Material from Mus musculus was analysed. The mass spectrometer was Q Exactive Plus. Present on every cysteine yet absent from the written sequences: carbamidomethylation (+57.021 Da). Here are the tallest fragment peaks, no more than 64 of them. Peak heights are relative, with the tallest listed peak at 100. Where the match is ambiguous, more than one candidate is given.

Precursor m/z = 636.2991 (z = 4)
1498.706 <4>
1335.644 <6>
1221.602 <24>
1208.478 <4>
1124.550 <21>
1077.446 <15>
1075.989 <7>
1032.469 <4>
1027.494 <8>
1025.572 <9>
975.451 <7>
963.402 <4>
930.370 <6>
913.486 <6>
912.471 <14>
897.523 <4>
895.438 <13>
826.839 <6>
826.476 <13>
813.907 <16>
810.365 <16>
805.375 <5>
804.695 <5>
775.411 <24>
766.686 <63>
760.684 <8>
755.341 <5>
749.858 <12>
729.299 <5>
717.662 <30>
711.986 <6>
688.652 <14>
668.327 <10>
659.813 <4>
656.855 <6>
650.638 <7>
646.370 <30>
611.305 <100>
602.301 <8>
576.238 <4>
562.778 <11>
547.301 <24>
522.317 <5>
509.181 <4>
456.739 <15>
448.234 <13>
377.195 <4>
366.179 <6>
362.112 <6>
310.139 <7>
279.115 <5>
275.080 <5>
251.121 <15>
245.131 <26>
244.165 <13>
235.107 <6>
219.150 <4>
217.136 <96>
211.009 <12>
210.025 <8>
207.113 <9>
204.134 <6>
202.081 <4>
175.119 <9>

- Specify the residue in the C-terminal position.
  Arginine [R].

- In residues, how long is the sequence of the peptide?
  21 residues.

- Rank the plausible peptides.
  LMFSNCYKYNPPDHEVVAMAR
Probability: 99%

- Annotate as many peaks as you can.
  175.119	y_1
377.195	y_3
448.234	y_4
547.301	y_5
646.370	y_6
775.411	y_7
912.471	y_8
456.739	y_8²⁺
1027.494	y_9
1124.550	y_10
562.778	y_10²⁺
1221.602	y_11
611.305	y_11²⁺
1335.644	y_12
668.327	y_12²⁺
1498.706	y_13
749.858	y_13²⁺
813.907	y_14²⁺
895.438	y_15²⁺
975.451	y_16²⁺
650.638	y_16³⁺
1032.469	y_17²⁺
688.652	y_17³⁺
1075.989	y_18²⁺
717.662	y_18³⁺
766.686	y_19³⁺
810.365	y_20³⁺
245.131	b_2
602.301	y_11-H2O²⁺
659.813	y_12-NH3²⁺
217.136	a_2
202.081	internal SN
207.113	internal FS-CO
235.107	internal FS
251.121	internal MF-CO
275.080	internal NC
279.115	internal MF
310.139	internal PPD
362.112	internal SNC
366.179	internal HEV
509.181	internal FSNC
576.238	internal PPDHE
913.486	y_8 isotope

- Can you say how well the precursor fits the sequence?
  Error +2.7 ppm vs. calculated m/z 636.2974.

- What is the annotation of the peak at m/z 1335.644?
  Identity of m/z 1335.644: y_12 - the last 12 residues (NPPDHEVVAMAR), charge 1+.

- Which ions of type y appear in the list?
  y1, y3, y4, y5, y6, y7, y8, y9, y10, y11, y12, y13, y14, y15, y16, y17, y18, y19 and y20.